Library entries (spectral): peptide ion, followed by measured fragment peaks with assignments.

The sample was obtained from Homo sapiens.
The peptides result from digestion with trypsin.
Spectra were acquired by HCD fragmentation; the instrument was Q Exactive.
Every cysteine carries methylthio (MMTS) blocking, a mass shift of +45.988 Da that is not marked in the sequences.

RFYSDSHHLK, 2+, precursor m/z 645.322
mz[107.967] = 65 | mz[110.072] = 1000 Imm-H | mz[129.102] = 157 y1-H2O+ | mz[130.087] = 56 y1-NH3+ | mz[147.113] = 129 y1+ | mz[156.077] = 48 | mz[157.109] = 48 | mz[158.964] = 131 | mz[175.120] = 36 | mz[198.044] = 50
mz[251.150] = 88 int. HL | mz[252.109] = 49 | mz[253.094] = 55 | mz[260.198] = 101 y2+ | mz[266.162] = 21 | mz[284.174] = 49 | mz[397.257] = 132 y3+ | mz[433.204] = 41 | mz[447.200] = 38 b7++ | mz[493.733] = 41
mz[501.731] = 223 | mz[506.725] = 23 b8-H2O++ | mz[515.729] = 580 b8++ | mz[530.713] = 61 | mz[558.271] = 97 y9-H2O++ | mz[572.271] = 225 b9++ | mz[581.284] = 82 | mz[611.632] = 23 | mz[621.347] = 90 y5+ | mz[636.333] = 129
mz[636.826] = 118 | mz[637.315] = 55 | mz[669.298] = 140 b5+ | mz[756.337] = 23 b6+ | mz[865.397] = 57 a7+ | mz[868.490] = 59 | mz[893.390] = 441 b7+ | mz[1030.449] = 67 b8+ | mz[1037.443] = 43 | mz[1152.465] = 56
ID confidence: confident, 99%

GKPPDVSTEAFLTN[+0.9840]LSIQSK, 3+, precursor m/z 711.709
mz[147.113] = 150 y1+ | mz[175.086] = 156 | mz[186.123] = 542 b2+ | mz[187.143] = 97 int. LT-CO | mz[201.123] = 141 int. LS | mz[215.138] = 188 int. LT | mz[233.164] = 104 | mz[234.144] = 232 y2+ | mz[283.144] = 381 | mz[310.140] = 140 int. PPD
mz[311.139] = 157 | mz[344.193] = 139 y3-H2O+ | mz[345.174] = 180 y3-NH3+ | mz[362.203] = 285 y3+ | mz[392.214] = 142 | mz[399.186] = 129 int. PDVS | mz[409.208] = 177 int. PPDV | mz[475.286] = 190 y4+ | mz[562.320] = 475 y5+ | mz[584.757] = 259
mz[592.330] = 221 | mz[594.326] = 118 b6+ | mz[643.997] = 100 | mz[644.331] = 148 | mz[652.334] = 107 | mz[652.836] = 176 | mz[675.402] = 417 y6+ | mz[705.418] = 101 | mz[726.328] = 138 | mz[790.430] = 493 y7+
mz[797.366] = 234 | mz[806.469] = 127 | mz[891.476] = 1000 y8+ | mz[934.523] = 120 | mz[935.524] = 142 | mz[944.434] = 190 | mz[982.481] = 348 b10+ | mz[1004.561] = 280 y9+ | mz[1129.550] = 443 b11+ | mz[1168.510] = 240
ID confidence: confident, 99%

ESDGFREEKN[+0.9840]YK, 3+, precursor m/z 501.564
mz[110.072] = 244 | mz[120.081] = 228 Imm-F | mz[125.071] = 137 | mz[126.055] = 215 | mz[129.102] = 1000 y1-H2O+ | mz[130.086] = 318 y1-NH3+ | mz[136.076] = 177 Imm-Y | mz[147.113] = 535 y1+ | mz[156.077] = 142 | mz[167.055] = 254
mz[171.077] = 310 | mz[175.119] = 149 | mz[183.056] = 167 | mz[184.108] = 135 | mz[199.071] = 240 b2-H2O+ | mz[199.108] = 119 | mz[239.094] = 137 | mz[260.197] = 179 | mz[299.062] = 762 | mz[310.176] = 568 y2+
mz[359.028] = 155 | mz[391.196] = 141 y9+++ | mz[415.037] = 284 | mz[425.688] = 271 | mz[429.215] = 176 | mz[447.347] = 120 | mz[484.253] = 129 | mz[489.558] = 161 | mz[495.560] = 730 precursor-H2O+++ | mz[557.775] = 130 y8++
mz[577.288] = 168 y9-H2O++ | mz[579.248] = 120 | mz[586.292] = 576 y9++ | mz[588.251] = 381 b10-H2O++ | mz[643.804] = 364 y10++ | mz[646.774] = 177 | mz[687.320] = 246 y11++ | mz[760.380] = 223 | mz[850.368] = 132 | mz[876.467] = 167
ID confidence: fairly confident, 95%